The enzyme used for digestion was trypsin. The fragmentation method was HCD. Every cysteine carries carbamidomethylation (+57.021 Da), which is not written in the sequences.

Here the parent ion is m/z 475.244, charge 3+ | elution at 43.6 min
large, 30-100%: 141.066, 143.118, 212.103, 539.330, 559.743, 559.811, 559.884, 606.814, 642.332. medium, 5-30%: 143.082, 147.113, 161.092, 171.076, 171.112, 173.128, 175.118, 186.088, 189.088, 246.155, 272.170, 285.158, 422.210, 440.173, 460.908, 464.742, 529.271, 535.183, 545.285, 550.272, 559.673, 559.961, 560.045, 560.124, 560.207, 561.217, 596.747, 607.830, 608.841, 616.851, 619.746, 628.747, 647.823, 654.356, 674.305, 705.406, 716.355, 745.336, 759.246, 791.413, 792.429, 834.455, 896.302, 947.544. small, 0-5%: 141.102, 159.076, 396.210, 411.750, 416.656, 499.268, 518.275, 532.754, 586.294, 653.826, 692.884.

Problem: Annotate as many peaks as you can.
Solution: y1 at 175.12, y2 at 272.17, y5 at 539.33, y6 at 654.36, y7 at 791.41, y7 2+ at 396.21, y8 2+ at 464.74, y10 2+ at 550.27, y11 2+ at 606.81, y12 2+ at 642.33, b1 at 141.07, b2 at 212.10, internal-LGNH at 422.21

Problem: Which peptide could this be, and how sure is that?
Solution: {"[+43.0058]-PALGNHHDPAVPR": "almost certain, 99%"}

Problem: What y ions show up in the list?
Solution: y1, y2, y5, y6, y7, y8, y10, y11 and y12.

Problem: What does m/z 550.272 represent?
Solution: m/z 550.272 is due to y10 2+, that is, the last 10 residues (GNHHDPAVPR), charge 2+.

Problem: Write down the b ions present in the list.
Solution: b1 and b2.

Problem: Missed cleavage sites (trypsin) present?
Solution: No missed sites.